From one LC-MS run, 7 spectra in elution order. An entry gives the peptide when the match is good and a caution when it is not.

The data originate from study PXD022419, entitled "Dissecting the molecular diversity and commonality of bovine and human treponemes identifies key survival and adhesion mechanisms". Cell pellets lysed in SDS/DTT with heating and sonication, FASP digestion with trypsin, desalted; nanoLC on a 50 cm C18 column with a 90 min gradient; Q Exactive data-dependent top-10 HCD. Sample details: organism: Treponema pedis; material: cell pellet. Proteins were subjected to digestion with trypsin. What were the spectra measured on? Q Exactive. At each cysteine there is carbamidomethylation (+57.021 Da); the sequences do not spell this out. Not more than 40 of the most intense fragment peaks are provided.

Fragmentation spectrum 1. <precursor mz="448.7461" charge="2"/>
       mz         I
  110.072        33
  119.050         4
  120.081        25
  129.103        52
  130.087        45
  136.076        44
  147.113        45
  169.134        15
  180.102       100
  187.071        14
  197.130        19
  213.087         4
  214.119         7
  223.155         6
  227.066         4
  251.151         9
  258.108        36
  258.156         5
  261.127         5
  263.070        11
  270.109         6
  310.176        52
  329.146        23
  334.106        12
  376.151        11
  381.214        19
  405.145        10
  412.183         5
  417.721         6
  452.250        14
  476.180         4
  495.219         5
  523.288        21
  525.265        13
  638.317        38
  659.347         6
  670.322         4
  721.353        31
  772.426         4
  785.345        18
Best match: no peptide assigned
Part of the spectrum fits: LM[+15.9949]DAAAYK/2 at m/z 449.72, with y1 147.113, b2 261.127, y2 310.176, b3 376.151, y3 381.214, y4 452.250, y5 523.288, y6 638.317, y7 785.345

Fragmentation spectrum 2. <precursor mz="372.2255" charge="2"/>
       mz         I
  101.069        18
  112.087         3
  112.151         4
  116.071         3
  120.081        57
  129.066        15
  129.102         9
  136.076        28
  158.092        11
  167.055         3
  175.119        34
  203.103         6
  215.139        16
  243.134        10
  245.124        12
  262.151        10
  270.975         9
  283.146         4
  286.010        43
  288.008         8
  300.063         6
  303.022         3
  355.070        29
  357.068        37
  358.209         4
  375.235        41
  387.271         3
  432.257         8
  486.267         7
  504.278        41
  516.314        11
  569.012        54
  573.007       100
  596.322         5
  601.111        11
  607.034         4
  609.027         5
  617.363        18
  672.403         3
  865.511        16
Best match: AGVEVIR [0.80]
Peaks accounted for: y1 175.119, y3 387.271, y4 516.314, y6 672.403, b2 129.066, y1-NH3 158.092, R-NH3 immonium 112.087

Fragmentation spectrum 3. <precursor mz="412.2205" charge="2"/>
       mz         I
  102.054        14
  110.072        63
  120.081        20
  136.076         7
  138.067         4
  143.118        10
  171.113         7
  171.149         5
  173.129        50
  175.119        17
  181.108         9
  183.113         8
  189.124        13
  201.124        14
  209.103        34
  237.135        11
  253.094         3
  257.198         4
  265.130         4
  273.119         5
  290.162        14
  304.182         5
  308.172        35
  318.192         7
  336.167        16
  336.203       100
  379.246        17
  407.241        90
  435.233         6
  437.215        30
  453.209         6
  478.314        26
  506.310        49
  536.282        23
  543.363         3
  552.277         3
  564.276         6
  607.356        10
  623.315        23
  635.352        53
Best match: SLAVYDR [0.70]
Peaks accounted for: y1 175.119, y3 453.209, y4 552.277, y5 623.315, b2 201.124, y2-NH3 273.119, b2-H2O 183.113, a2 173.129, Y immonium 136.076

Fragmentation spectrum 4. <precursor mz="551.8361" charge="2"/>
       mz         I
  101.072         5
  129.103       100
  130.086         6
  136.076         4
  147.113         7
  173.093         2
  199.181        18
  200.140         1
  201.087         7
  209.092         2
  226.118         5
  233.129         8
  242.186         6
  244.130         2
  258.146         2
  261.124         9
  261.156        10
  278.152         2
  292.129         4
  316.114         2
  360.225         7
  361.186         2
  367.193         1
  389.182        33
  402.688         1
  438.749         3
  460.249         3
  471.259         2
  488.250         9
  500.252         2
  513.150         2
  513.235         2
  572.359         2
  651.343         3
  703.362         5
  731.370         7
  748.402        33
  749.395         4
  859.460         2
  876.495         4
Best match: LLKPYQVNK [0.98]
Peaks accounted for: y1 147.113, y2 261.156, y3 360.225, y5 651.343, y6 748.402, y7 876.495, y7++ 438.749, y1-H2O 129.103, y1-NH3 130.086, y2-NH3 244.130, y4-NH3 471.259, y6-NH3 731.370, y7-NH3 859.460, a2 199.181, int(PYQ) 389.182, int(PYQV) 488.250, Q immonium 101.072, Y immonium 136.076

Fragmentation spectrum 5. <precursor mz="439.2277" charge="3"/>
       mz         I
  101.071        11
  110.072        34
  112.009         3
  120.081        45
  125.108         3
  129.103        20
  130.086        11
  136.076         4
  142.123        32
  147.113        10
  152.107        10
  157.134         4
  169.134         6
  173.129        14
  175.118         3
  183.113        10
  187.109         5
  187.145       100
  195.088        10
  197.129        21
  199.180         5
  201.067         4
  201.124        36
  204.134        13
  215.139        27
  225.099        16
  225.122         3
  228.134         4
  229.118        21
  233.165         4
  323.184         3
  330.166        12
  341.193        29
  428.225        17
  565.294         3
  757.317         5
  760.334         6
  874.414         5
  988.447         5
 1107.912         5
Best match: not identified

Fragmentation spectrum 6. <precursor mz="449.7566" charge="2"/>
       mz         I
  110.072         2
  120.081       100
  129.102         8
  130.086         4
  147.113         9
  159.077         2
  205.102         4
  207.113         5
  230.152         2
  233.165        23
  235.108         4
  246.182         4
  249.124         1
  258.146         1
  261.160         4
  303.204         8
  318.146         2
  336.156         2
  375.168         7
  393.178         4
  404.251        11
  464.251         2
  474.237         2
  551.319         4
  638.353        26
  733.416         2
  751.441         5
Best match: FLSYLQK [0.80]
Peaks accounted for: y1 147.113, y4 551.319, y5 638.353, y6 751.441, b2 261.160, y1-H2O 129.102, y1-NH3 130.086, y2-NH3 258.146, a2 233.165, F immonium 120.081

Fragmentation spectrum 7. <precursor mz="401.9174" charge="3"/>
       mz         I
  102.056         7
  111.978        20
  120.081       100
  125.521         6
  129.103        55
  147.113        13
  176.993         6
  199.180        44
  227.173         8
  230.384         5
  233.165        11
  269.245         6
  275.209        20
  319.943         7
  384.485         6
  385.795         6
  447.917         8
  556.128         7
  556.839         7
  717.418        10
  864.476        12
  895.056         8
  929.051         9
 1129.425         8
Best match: LILFEEALKK [0.90]
Peaks accounted for: y1 147.113, y2 275.209, y6 717.418, y7 864.476, b2 227.173, y1-H2O 129.103, a2 199.180, E immonium 102.056, F immonium 120.081